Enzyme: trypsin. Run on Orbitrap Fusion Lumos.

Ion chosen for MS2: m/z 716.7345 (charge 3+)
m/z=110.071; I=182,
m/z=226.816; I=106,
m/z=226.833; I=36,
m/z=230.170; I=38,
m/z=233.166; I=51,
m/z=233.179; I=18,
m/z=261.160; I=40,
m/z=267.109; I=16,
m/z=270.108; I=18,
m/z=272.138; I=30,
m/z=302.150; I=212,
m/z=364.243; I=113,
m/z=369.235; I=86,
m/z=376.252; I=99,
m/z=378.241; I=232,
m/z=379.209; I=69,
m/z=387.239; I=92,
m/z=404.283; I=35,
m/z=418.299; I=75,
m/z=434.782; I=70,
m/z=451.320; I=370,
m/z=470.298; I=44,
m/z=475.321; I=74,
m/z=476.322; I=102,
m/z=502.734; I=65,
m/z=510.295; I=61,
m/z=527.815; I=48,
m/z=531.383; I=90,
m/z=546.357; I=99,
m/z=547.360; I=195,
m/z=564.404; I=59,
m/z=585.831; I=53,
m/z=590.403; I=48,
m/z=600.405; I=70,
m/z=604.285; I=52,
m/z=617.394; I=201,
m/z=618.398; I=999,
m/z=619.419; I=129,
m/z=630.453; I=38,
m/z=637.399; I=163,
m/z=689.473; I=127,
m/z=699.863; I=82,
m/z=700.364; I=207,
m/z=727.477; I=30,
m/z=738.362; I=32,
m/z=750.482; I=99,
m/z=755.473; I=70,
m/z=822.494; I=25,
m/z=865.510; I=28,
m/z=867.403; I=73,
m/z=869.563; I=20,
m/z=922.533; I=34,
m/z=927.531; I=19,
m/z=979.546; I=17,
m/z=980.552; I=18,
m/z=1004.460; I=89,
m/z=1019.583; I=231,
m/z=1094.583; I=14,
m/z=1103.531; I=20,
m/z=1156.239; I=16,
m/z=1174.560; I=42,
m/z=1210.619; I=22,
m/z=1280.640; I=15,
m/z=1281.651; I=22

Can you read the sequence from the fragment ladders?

Precursor: m/z 716.7345; charge: 3+; neutral mass: 2147.182 Da.

From the C-terminus, the y series, with water plus one proton (19.018) as its origin:
y1 451.320: +432.302 = K(+304.21)
y2 637.399: +186.079 = W
y3 750.482: +113.083 = L/I
y4 865.510: +115.028 = D
y5 979.546: +114.036 = N
y6 1094.583: +115.037 = D
y8 1280.640: +186.057 = a gap that fits A + D, or E + G (order open)
MH+ exceeds the last y ion by 867.55, corresponding to a gap that fits K(+304.21) + M, after taking off the terminal +304.21 (order open)

b-ion series, N-terminus onward, starting at 1.007 (a proton):
b1 418.299: +417.292 = L/I with the terminal +304.21
b2 531.383: +113.084 = L/I
b4 755.473: +224.090 = a gap that fits H + S (order open)

From b 755.473, y 1280.640 and the neutral mass: 113.08 = L/I

Result: (+304.21)-LL[224.090 Da]L[186.057 Da]DNDLWK(+304.21), incomplete where a mass is shown. L is written for L/I.

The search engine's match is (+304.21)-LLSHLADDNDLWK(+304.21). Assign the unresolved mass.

The gap of 224.090 is SH, calculated 224.091.
The gap of 186.057 is AD, calculated 186.064.
Whole peptide: calculated 2147.187 Da, measured 2147.182.

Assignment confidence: firm, 99%
Identified fragments:
- 110.071: imm H
- 369.235: b4-H2O^2
- 378.241: b4^2
- 418.299: b1
- 434.782: b5^2
- 451.320: y1
- 470.298: b6^2
- 527.815: b7^2
- 531.383: b2
- 600.405: b3-H2O
- 637.399: y2
- 699.863: b10^2
- 727.477: a4
- 750.482: y3
- 755.473: b4
- 865.510: y4
- 979.546: y5
- 980.552: y5 iso1
- 1094.583: y6
- 1280.640: y8
- 1281.651: y8 iso1